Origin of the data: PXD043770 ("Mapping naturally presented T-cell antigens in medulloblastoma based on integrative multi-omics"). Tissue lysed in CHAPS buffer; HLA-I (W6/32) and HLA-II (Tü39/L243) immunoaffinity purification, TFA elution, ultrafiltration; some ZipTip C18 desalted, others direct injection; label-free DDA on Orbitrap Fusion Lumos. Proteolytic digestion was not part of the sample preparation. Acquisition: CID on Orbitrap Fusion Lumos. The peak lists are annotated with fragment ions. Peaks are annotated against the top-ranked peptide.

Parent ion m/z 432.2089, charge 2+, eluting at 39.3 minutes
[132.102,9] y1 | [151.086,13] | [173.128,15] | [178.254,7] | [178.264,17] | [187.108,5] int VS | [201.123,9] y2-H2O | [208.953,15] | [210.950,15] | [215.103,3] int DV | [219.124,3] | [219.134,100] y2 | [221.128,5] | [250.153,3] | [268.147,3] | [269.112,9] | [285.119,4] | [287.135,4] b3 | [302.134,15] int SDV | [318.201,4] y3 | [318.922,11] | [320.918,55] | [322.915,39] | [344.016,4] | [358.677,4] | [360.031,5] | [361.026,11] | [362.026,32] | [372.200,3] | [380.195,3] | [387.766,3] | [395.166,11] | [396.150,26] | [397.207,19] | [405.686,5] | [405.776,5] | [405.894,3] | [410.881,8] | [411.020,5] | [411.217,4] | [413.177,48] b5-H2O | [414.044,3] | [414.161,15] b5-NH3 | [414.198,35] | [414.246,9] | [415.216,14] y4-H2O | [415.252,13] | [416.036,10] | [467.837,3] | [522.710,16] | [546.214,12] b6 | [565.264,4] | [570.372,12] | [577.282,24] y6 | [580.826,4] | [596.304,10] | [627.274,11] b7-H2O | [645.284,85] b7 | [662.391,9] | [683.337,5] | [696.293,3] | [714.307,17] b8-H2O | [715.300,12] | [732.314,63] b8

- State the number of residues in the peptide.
  A total of 9 residues.

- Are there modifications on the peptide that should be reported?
  Modifications to report: none.

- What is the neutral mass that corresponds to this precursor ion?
  The calculation (m/z − 1.00728) × 2 returns 862.403 Da.

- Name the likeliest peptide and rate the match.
  1. SAQGSDVSL 0.99

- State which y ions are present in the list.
  y1, y2, y3 and y6.

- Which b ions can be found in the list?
  b3, b6, b7 and b8.

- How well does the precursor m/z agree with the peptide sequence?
  Theoretical m/z = 432.2089, thus error = 0.0 ppm.